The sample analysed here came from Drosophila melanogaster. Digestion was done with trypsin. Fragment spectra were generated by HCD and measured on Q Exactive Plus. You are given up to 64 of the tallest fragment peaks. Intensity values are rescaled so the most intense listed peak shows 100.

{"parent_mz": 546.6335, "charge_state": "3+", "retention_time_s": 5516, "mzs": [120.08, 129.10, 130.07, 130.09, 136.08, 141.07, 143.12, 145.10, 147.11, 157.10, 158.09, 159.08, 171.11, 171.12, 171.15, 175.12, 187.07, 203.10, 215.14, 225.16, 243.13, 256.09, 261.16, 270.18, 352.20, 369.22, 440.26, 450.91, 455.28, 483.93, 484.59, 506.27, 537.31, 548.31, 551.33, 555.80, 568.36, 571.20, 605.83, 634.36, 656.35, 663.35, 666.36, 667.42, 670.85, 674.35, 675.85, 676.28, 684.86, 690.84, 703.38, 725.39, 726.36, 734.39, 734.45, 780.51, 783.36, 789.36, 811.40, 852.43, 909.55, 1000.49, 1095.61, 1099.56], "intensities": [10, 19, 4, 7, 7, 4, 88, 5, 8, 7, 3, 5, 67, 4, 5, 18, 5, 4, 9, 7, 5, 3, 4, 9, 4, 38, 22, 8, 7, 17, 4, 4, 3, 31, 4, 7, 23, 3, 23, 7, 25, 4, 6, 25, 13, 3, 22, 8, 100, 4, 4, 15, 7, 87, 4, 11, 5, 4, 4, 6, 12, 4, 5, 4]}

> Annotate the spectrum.
684.86: y13++; 143.12: a2; 734.39: y14++; 171.11: b2; 369.22: y3; 548.31: y10++; 667.42: y6; 656.35: y12++; 568.36: y5; 605.83: y11++; 440.26: y4; 675.85: y13-H2O++; 129.10: internal VG-CO; 175.12: y1; 725.39: y14-H2O++; 909.55: y8; 780.51: y7; 215.14: internal EI-CO; 270.18: b3; 455.28: y8++; 157.10: internal VG; 187.07: internal GE; 159.08: internal GT; 243.13: internal EI; 1095.61: y10; 141.07: internal GT-H2O; 551.33: y5-NH3; 352.20: y3-NH3; 158.09: y1-NH3

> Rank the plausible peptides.
AVVGTDGEEIVKAPPR (99%)
Probable co-eluting peptide: M[+15.9949]LHDYIGEDTFRK [z=3] - 147.11: y1; 666.36: y5; 676.28: b5; 789.36: b6; 852.43: y7